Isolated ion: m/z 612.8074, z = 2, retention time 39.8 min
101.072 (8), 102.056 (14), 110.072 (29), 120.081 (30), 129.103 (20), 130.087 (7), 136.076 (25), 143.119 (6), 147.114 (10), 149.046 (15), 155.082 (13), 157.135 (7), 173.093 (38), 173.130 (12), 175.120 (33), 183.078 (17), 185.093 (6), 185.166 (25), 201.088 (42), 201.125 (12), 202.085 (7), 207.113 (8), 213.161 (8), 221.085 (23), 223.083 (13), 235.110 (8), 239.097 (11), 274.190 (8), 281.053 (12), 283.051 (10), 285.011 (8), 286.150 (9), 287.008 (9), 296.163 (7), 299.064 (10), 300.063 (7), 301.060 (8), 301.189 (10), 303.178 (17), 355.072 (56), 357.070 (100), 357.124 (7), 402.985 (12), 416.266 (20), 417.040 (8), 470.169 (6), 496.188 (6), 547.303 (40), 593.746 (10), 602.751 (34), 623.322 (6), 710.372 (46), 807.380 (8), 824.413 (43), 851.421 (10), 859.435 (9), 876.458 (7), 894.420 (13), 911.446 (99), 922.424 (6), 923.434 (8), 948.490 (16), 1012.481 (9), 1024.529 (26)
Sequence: EALSNYMIQR 99%
Elemental formula: C52H85N15O17S | Calculated monoisotopic mass: 1223.5969 Da | Share of listed intensity explained: 47% | Bonds covered: 8 of 9 | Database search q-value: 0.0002 | Species: Saccharomyces cerevisiae
Peak assignments: y1 (175.120), y2 (303.178), y3 (416.266), y4 (547.303), y5 (710.372), y6 (824.413), y7 (911.446), y8 (1024.529), b2 (201.088), b8 (922.424), y2-NH3 (286.150), y6-NH3 (807.380), y7-NH3 (894.420), b2-H2O (183.078), b3-H2O (296.163), a1 (102.056), a2 (173.093), int. LS-CO (173.130), int. LS (201.125), int. SN (202.085), int. SNYM (496.188), immonium Q (101.072), immonium Y (136.076)

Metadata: The sample material stems from Saccharomyces cerevisiae. The sample: material: mitochondria; genotype: fmp40 deletion; method: Orbitrap Exploris 480, DDA positive mode. For digestion, trypsin was used. Peptide fragmentation: HCD.